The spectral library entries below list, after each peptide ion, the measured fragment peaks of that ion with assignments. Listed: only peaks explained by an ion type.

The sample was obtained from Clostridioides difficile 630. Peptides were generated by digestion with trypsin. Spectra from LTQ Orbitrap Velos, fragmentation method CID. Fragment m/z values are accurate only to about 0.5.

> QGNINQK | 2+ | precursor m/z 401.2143
275.2/3 y2,
283.1/3 b3-NH3,
372.2/2 y3-NH3,
389.2/15 y3,
390.2/2 y3+i,
392.3/100 parent-H2O²⁺
Match confidence: near certain, 99%